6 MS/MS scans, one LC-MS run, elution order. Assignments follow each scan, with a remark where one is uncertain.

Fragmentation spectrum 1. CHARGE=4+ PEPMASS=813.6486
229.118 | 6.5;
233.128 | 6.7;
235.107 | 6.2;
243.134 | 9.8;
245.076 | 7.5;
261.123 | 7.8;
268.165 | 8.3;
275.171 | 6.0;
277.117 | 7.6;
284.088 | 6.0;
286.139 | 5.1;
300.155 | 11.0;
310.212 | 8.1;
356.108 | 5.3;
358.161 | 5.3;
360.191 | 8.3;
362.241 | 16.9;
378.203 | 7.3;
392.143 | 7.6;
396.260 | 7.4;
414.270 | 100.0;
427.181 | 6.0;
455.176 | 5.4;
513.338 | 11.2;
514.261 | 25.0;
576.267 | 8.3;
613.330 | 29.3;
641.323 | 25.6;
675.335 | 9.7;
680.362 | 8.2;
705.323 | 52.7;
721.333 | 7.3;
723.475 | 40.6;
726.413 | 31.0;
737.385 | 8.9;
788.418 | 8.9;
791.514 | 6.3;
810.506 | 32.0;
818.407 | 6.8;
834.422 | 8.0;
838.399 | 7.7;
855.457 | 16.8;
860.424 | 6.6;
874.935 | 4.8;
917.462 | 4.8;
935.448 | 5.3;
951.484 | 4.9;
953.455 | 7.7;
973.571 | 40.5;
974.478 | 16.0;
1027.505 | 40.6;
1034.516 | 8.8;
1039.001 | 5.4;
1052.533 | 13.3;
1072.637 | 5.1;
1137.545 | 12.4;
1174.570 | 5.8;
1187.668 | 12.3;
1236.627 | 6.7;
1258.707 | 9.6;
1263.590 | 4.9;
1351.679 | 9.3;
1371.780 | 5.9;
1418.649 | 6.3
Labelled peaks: 275.171 = y3 +AGK | 705.323 = y7 | 818.407 = y8 +I | 860.424 = y15++ | 974.478 = y17++ +DL | 1039.001 = y18++ +E | 514.261 = b4 | 613.330 = b5 +V | 726.413 = b6 +I | 855.457 = b7 +E | 1027.505 = b9 +GD | 1174.570 = b10 +F | 1418.649 = b12 +ED | 641.323 = y7-CH4SO | 268.165 = int IPG | 300.155 = int IEG | 358.161 = int EDL | 392.143 = int DFE
First choice: LREDVIEGDFEDLDEIFFHLIPGM[Oxidation]EAGK as its M+1 isotope
Estimated confidence: leaning, 75%
Not ruled out: LREDVIEGDFEDLDEIFFHLIP[Oxidation]GMEAGK as its M+1 isotope [doubtful, 15%]
Too few site-determining ions to place the modification firmly.

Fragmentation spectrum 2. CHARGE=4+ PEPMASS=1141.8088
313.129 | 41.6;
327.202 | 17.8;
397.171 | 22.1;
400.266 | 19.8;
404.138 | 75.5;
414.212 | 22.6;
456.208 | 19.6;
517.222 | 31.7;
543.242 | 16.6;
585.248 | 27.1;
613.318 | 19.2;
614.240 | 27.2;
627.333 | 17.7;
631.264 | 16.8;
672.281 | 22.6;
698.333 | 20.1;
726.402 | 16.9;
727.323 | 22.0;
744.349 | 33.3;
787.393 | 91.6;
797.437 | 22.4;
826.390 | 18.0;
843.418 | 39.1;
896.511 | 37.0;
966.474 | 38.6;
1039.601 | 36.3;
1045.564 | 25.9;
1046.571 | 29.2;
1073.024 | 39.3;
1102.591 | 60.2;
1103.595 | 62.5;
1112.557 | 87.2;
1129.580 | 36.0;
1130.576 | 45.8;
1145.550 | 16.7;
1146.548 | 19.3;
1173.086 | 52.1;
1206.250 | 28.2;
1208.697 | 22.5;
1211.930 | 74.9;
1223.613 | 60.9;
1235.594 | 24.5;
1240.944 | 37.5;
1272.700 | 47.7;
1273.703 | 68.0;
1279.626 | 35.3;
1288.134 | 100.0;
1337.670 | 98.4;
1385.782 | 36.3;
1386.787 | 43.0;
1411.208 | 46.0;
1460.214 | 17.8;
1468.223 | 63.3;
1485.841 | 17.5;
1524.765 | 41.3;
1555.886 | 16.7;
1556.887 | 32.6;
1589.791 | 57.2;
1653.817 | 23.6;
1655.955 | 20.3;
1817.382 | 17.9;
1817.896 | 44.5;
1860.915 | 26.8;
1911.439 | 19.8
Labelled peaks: 400.266 = y3 +KPR | 787.393 = y6 +EEE | 1112.557 = y9 +PLD | 966.474 = y16++ | 1073.024 = y18++ +NV | 1129.580 = y19++ +L | 1173.086 = y20++ +S | 1223.613 = y21++ +T | 1288.134 = y22++ +E | 1337.670 = y23++ +V | 1411.208 = y24++ +F | 1468.223 = y25++ +N | 1524.765 = y26++ +L | 1653.817 = y28++ +Q[Deamidated]E | 1817.382 = y31++ +PTE | 1211.930 = y31+++ | 404.138 = b3 +GC[Carbamidomethyl]W | 517.222 = b4 +I | 631.264 = b5 +N | 744.349 = b6 +I | 843.418 = b7 +V | 1279.626 = y22-NH3++ | 614.240 = b5-NH3 | 727.323 = b6-NH3 | 826.390 = b7-NH3 | 327.202 = int NIV | 414.212 = int WIN | 1817.896 = y31++ 13C
First choice: GC[Carbamidomethyl]WINIVSPTEQ[Deamidated]ELNFVETSLNVSSNFLRDPLDEEEKPR as its M+1 isotope
Estimated confidence: tentative, 60%
Not ruled out: GC[Carbamidomethyl]WINIVSPTEQELNFVETSLNVSSNFLRDPLDEEEKPR as its M+2 isotope [doubtful, 20%]; GC[Carbamidomethyl]WINIVSPTEQELN[Deamidated]FVETSLNVSSNFLRDPLDEEEKPR as its M+1 isotope [doubtful, 10%]
The 1 Da shift has two readings: isotope or deamidation.

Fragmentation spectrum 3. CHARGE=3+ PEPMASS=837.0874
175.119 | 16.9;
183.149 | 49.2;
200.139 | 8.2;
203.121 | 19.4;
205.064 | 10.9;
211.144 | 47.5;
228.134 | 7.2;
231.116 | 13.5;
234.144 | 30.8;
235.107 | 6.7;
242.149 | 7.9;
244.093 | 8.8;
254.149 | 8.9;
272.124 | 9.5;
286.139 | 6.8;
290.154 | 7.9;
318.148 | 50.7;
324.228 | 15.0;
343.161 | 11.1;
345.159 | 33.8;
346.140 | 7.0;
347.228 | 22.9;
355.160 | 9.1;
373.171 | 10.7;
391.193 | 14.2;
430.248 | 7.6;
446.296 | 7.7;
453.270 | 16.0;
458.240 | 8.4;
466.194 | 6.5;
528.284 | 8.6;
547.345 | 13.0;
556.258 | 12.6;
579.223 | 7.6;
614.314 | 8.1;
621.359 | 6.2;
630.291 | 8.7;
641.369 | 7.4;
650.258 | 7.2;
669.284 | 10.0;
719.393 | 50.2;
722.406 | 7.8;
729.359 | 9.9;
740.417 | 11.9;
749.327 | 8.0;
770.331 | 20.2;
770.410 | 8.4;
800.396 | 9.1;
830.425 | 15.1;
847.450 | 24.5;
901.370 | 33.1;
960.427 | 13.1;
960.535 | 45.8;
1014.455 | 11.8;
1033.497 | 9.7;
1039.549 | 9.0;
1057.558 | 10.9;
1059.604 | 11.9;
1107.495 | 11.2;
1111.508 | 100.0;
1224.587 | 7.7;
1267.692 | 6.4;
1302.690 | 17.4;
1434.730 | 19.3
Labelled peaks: 234.144 = y2 +SK | 347.228 = y3 +I | 446.296 = y4 +V | 547.345 = y5 +T | 719.393 = y7 +GD | 847.450 = y8 +Q | 960.535 = y9 +L | 1059.604 = y10 +V | 1302.690 = y13 +GDA | 231.116 = b2 +MV | 345.159 = b3 +N | 458.240 = b4 +I | 630.291 = b6 +GD | 729.359 = b7 +V | 800.396 = b8 +A | 960.427 = b9 +C[Carbamidomethyl] | 1107.495 = b10 +F | 830.425 = y8-NH3 | 203.121 = a2 | 430.248 = a4 | 244.093 = int GDA | 272.124 = int GDV | 286.139 = int IGD | 343.161 = int GDVA | 373.171 = int GDTV
First choice: MVNIGDVAC[Carbamidomethyl]FVGDAVLQGDTVISK as its M+1 isotope
Estimated confidence: confident, 99%
PTMs: carbamidomethylation on C9 | Calculated monoisotopic mass: 2507.2400 Da | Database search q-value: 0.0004

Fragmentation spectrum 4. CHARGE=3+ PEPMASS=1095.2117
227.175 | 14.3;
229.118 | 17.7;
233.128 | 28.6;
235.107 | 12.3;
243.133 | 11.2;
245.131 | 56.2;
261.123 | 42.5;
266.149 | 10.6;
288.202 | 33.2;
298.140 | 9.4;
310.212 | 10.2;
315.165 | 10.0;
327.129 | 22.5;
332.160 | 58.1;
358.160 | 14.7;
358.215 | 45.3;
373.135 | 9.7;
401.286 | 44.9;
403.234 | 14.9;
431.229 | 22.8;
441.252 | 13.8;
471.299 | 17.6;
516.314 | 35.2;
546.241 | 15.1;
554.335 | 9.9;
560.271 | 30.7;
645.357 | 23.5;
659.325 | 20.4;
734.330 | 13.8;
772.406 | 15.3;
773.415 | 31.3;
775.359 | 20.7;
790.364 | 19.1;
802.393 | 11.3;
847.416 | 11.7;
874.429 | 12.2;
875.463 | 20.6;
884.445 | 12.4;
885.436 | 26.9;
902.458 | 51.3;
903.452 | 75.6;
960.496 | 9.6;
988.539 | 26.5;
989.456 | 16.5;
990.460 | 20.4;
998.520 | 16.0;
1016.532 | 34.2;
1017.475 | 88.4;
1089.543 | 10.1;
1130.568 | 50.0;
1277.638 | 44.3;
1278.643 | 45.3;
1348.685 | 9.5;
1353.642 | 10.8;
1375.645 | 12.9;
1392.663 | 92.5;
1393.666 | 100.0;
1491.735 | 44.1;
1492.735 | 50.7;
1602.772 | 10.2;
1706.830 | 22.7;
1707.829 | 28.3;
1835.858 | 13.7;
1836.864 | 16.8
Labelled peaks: 288.202 = y2 +IR | 401.286 = y3 +I | 516.314 = y4 +D | 645.357 = y5 +E | 773.415 = y6 +Q | 902.458 = y7 +E | 1017.475 = y8 +D | 1130.568 = y9 +L | 1277.638 = y10 +F | 1392.663 = y11 +D | 1491.735 = y12 +V | 1706.830 = y14 +SQ | 1835.858 = y15 +E | 245.131 = b2 +IM | 358.215 = b3 +L | 471.299 = b4 +L | 903.452 = b8 | 1016.532 = b9 +I | 884.445 = y7-H2O | 1375.645 = y11-NH3 | 1602.772 = y13-NH3 | 554.335 = b5-H2O | 885.436 = b8-H2O | 998.520 = b9-H2O | 988.539 = a9 | 227.175 = int LL | 229.118 = int VE | 233.128 = int PY-CO | 235.107 = int YA | 243.133 = int EI | 261.123 = int PY | 315.165 = int SQV | 332.160 = int PYA | 358.160 = int DEI | 373.135 = int DEQ | 431.229 = int PYAV | 560.271 = int PYAVE | 1278.643 = y10 13C | 1393.666 = y11 13C | 1492.735 = y12 13C | 1707.829 = y14 13C | 1836.864 = y15 13C
First choice: IMLLTSDEIPYAVESQVDFLDEQEDIIR as its M+2 isotope
Estimated confidence: confident, 99%
PTMs: none | Calculated monoisotopic mass: 3280.6061 Da | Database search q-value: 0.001

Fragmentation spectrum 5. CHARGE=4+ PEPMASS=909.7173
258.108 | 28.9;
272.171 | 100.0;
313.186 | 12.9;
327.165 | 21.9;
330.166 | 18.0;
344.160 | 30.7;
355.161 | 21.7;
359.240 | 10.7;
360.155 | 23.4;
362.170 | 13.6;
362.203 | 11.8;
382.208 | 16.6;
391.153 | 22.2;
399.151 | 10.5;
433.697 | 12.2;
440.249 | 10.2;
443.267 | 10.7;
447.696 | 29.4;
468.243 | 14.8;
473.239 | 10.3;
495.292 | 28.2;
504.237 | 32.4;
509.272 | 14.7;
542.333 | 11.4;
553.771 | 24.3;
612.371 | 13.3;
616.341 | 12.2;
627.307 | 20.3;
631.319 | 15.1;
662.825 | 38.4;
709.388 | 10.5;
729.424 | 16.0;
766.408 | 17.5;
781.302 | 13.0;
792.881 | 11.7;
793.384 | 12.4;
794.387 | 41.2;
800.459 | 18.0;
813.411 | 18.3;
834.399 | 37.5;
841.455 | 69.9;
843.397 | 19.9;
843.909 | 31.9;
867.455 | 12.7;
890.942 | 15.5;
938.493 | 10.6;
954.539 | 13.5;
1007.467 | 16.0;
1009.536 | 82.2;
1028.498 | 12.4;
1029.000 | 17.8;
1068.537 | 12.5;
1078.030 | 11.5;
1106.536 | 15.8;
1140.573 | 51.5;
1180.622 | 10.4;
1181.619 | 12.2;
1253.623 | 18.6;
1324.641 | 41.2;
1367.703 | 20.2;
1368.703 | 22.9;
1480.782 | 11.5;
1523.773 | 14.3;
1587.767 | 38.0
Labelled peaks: 813.411 = y7 | 1009.536 = y9 +PV | 1140.573 = y10 +M | 1367.703 = y12 +NI | 1480.782 = y13 +I | 781.302 = b8 | 391.153 = b8++ | 447.696 = b9++ +L | 1007.467 = b10 +I | 504.237 = b10++ | 1106.536 = b11 +V | 553.771 = b11++ | 627.307 = b12++ +F | 1324.641 = b13 +A | 662.825 = b13++ | 792.881 = b15++ +PY | 1028.498 = b19++ | 1078.030 = b20++ +V | 834.399 = b16-H2O++ | 890.942 = b17-H2O++ | 344.160 = int PYT-H2O | 362.170 = int PYT | 793.384 = b15++ 13C | 1029.000 = b19++ 13C | 1368.703 = y12 13C
First choice: GGGHGDYHLIVFAPYTIQEVINIMPVAFETAFK as its M+1 isotope
Estimated confidence: fairly confident, 90%
PTMs: none | Calculated monoisotopic mass: 3633.8330 Da | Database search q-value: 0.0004

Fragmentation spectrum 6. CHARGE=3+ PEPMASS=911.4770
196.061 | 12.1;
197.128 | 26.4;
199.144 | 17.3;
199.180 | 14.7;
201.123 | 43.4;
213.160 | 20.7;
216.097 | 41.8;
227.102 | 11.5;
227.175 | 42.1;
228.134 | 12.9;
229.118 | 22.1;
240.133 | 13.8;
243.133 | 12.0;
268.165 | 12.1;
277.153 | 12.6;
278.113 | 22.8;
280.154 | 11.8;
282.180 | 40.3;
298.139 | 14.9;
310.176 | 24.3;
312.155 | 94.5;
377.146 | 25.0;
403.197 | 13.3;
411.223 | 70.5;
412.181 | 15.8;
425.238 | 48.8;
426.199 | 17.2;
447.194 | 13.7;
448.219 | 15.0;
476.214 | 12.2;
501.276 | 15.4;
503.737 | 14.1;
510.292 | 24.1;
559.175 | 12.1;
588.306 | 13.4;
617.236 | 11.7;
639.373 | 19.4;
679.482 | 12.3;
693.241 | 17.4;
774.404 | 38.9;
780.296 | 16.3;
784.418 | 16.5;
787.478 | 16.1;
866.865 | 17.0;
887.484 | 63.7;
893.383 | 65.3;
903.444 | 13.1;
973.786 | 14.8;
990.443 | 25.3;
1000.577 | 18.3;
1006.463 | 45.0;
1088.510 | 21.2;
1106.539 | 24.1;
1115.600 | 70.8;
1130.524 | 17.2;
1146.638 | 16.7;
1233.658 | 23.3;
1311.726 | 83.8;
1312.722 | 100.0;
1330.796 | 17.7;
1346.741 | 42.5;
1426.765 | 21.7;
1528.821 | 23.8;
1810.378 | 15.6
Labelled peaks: 310.176 = y2 +YK | 411.223 = y3 +T | 510.292 = y4 +V | 774.404 = y6 +TY | 887.484 = y7 +L | 1000.577 = y8 +I | 1115.600 = y9 +D | 1311.726 = y11 +PV | 278.113 = b2 +YN | 780.296 = b6 | 893.383 = b7 +L | 1006.463 = b8 +L | 1088.510 = b9-NH3 | 312.155 = int PVD | 425.238 = int PVDI | 426.199 = int NPVD | 639.373 = int PVDILT | 1312.722 = y11 13C
First choice: YNNDC[Carbamidomethyl]ILLVVTNPVDILTYVTYK as its M+2 isotope
Estimated confidence: fairly confident, 95%
PTMs: carbamidomethylation on C5 | Calculated monoisotopic mass: 2729.3986 Da | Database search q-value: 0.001

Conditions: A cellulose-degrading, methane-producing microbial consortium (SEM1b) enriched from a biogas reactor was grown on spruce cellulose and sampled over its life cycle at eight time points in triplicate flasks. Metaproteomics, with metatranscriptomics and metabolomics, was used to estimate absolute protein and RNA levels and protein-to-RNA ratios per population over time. Sample details: organism: SEM1b microbial consortium (Ruminiclostridium thermocellum, Coprothermobacter proteolyticus, Methanothermobacter thermautotrophicus and others); material: cells from culture; medium: spruce cellulose medium; time: 13 h. Proteins were proteolysed with trypsin. Data were collected with HCD fragmentation on Q Exactive.